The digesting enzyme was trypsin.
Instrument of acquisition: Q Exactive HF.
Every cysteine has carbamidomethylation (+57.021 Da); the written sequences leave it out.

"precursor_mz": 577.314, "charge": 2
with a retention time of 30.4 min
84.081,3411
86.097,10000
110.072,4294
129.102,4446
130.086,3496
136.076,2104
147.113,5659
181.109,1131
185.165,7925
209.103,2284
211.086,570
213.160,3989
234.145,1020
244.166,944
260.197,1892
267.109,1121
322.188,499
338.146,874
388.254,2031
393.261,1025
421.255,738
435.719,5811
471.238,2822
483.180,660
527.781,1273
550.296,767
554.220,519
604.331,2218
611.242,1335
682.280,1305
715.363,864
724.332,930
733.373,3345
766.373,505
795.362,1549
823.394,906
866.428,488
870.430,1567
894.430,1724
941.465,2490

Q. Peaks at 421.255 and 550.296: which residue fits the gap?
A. Spacing 129.041 -> glutamate (E), residue mass 129.043.

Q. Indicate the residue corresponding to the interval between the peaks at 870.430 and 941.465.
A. The gap comes to 71.035. The residue that fits is alanine (A), residue mass 71.037.

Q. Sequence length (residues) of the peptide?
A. It has 11 residues.

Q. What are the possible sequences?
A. VLAHETDGALK, probability 99%

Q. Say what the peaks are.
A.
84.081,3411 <immonium K-NH3>
86.097,10000 <immonium L/I>
110.072,4294 <immonium H>
129.102,4446 <y1-H2O>
130.086,3496 <y1-NH3>
136.076,2104 <unassigned>
147.113,5659 <y1>
181.109,1131 <internal AH-CO>
185.165,7925 <a2>
209.103,2284 <internal AH>
211.086,570 <unassigned>
213.160,3989 <b2>
234.145,1020 <unassigned>
244.166,944 <unassigned>
260.197,1892 <y2>
267.109,1121 <internal HE>
322.188,499 <internal LAH>
338.146,874 <internal AHE>
388.254,2031 <y4>
393.261,1025 <a4>
421.255,738 <b4>
435.719,5811 <y8²⁺>
471.238,2822 <y9²⁺>
483.180,660 <internal HETD>
527.781,1273 <y10²⁺>
550.296,767 <b5>
554.220,519 <unassigned>
604.331,2218 <y6>
611.242,1335 <unassigned>
682.280,1305 <unassigned>
715.363,864 <y7-H2O>
724.332,930 <unassigned>
733.373,3345 <y7>
766.373,505 <b7>
795.362,1549 <unassigned>
823.394,906 <b8>
866.428,488 <unassigned>
870.430,1567 <y8>
894.430,1724 <b9>
941.465,2490 <y9>

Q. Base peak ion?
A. m/z: 86.097 | Ion: immonium L/I | Description: the immonium ion of leucine or isoleucine

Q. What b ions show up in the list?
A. b2, b4, b5, b7, b8 and b9.

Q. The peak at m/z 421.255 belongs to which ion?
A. mz=421.255; ion=b4; description=the first 4 residues (VLAH), charge 1+

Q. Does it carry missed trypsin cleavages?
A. Zero missed sites.